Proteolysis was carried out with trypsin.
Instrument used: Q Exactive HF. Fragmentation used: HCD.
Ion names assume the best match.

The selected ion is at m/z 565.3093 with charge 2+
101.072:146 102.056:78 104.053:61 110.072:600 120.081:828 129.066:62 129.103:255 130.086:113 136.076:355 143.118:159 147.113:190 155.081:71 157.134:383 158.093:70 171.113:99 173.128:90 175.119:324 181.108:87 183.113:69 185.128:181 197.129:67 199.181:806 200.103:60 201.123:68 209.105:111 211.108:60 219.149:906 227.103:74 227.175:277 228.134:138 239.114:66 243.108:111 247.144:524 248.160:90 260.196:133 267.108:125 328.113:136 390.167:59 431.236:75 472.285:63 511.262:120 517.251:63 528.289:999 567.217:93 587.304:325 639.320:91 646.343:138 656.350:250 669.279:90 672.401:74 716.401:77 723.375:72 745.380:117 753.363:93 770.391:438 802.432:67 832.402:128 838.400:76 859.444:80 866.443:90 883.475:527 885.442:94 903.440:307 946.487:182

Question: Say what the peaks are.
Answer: 147.113 (y1 +K), 260.196 (y2 +L), 587.304 (y5 +PDD), 745.380 (y7 +GT), 832.402 (y8 +S), 903.440 (y9 +A), 227.175 (b2 +LI), 129.103 (y1-H2O), 130.086 (y1-NH3), 885.442 (y9-H2O), 199.181 (a2)

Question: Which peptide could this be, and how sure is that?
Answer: LIASGTPDDLK
Confidence: 95%
Probably mixed in: FVLNQPANAR [z=2] - 175.119 (y1), 247.144 (b2), 431.236 (y4), 528.289 (y5), 656.350 (y6), 770.391 (y7), 883.475 (y8)